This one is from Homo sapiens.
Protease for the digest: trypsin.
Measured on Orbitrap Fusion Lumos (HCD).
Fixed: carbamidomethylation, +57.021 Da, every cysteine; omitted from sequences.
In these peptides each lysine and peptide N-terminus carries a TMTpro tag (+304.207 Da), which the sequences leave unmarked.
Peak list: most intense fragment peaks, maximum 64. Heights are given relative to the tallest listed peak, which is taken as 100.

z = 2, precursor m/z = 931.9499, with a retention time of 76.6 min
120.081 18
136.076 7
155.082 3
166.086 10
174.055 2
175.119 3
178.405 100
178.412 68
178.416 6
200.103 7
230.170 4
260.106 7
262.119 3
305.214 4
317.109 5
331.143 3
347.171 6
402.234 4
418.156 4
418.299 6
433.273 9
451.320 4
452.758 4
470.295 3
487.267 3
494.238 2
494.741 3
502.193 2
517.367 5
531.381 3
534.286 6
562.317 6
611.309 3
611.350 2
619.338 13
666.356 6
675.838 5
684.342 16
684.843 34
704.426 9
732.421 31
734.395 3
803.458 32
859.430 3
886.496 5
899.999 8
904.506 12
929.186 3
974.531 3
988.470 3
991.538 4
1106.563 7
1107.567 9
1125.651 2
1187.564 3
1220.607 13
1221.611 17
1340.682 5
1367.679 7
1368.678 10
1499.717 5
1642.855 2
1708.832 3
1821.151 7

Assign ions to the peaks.
| m/z | ion |
|---|---|
| 166.09 | y(1) |
| 433.27 | b(1) |
| 562.32 | b(2) |
| 619.34 | b(3) |
| 732.42 | b(4) |
| 803.46 | b(5) |
| 904.51 | b(6) |
| 991.54 | b(7) |
| 1106.56 | b(8) |
| 1220.61 | b(9) |
| 1367.68 | b(10) |
| 347.17 | y(3)-18 |
| 886.50 | b(6)-18 |
| 704.43 | a(4) |
| 317.11 | internal SDN |
| 331.14 | internal MQA |
| 418.16 | internal TSDN |
| 120.08 | imm F |
| 305.21 | cleaved tag |
| 1107.57 | b(8) iso1 |
| 1221.61 | b(9) iso1 |
| 1368.68 | b(10) iso1 |

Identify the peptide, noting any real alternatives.
1. QEGIATSDNFMQAF	0.99

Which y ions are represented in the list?
y1.